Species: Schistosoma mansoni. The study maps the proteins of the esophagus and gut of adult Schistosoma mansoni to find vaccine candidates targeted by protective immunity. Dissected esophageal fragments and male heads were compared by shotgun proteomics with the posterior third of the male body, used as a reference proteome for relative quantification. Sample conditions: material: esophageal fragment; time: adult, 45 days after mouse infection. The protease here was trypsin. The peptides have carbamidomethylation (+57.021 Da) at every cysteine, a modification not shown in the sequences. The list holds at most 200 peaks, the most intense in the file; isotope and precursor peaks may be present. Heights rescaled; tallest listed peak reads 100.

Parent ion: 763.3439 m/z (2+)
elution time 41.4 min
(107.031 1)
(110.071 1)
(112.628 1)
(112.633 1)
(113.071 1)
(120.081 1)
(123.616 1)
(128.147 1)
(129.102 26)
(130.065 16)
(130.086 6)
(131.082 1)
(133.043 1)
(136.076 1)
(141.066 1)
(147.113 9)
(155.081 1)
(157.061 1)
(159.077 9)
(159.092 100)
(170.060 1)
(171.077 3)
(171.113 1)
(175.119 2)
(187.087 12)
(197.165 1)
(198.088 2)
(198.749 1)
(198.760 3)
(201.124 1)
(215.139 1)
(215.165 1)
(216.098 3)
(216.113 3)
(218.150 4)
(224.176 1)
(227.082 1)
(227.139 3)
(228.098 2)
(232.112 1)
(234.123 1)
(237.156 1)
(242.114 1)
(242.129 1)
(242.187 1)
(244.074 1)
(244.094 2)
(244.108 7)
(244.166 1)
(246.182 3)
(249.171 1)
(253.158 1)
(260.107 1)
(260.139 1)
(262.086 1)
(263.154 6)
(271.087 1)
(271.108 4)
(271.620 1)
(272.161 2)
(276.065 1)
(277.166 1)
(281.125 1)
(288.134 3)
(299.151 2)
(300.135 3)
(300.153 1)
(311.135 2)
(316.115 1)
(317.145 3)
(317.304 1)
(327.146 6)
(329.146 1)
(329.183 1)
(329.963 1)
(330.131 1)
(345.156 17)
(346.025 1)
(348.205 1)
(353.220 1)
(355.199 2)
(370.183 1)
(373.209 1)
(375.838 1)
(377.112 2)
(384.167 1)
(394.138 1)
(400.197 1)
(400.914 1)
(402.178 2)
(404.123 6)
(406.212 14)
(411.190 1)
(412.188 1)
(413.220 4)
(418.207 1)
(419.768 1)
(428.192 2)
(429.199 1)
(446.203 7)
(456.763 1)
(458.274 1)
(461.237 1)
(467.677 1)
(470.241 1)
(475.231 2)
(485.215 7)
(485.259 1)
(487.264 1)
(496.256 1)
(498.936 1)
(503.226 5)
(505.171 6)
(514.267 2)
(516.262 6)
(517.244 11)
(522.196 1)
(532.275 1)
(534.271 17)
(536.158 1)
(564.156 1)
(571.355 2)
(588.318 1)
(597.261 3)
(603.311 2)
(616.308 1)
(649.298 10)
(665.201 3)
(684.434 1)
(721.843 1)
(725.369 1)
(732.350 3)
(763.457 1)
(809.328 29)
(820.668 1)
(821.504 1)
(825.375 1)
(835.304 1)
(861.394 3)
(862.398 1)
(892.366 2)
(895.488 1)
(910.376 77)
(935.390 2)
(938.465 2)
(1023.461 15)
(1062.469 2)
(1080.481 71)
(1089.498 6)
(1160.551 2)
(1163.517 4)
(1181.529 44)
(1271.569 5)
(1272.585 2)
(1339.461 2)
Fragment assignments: y1 at 147.11, y2 at 246.18, y3 at 406.21, y4 at 534.27, y5 at 649.30, y6 at 809.33, y7 at 910.38, y8 at 1023.46, y9 at 1080.48, y10 at 1181.53, b2 at 159.08, b3 at 345.16, b4 at 446.20, b5 at 503.23, b6 at 616.31, y1-18 at 129.10, y1-17 at 130.09, y4-18 at 516.26, y4-17 at 517.24, y7-18 at 892.37, y9-18 at 1062.47, y10-18 at 1163.52, b2-18 at 141.07, b3-18 at 327.15, b4-18 at 428.19, b5-18 at 485.22, a2 at 131.08, a4 at 418.21, a5 at 475.23, a6 at 588.32, GI internal at 171.11, IT internal at 215.14, DQ-28 internal at 216.10, GW-28 internal at 216.11, CV-28 internal at 232.11, TC-18 internal at 244.07, DQ internal at 244.09, GW internal at 244.11, CV internal at 260.11, WT-28 internal at 260.14, TC internal at 262.09, TGI internal at 272.16, CD internal at 276.07, WT internal at 288.13, TGIT internal at 373.21, TCD internal at 377.11, GWTG internal at 402.18, CDQ internal at 404.12, TCDQ internal at 505.17, CDQC internal at 564.16, imm C(cam) at 133.04, imm W at 159.09, b4-18+i at 429.20
Candidate peptides:
- TGWTGITCDQCVK, probability 99%
Formula: C63H100N18O22S2 | Share of listed intensity explained: 76% | Cleavages seen: 11 of 12 | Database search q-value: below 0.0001 | Taxon: Schistosoma mansoni | Order taken from the database: T1-G2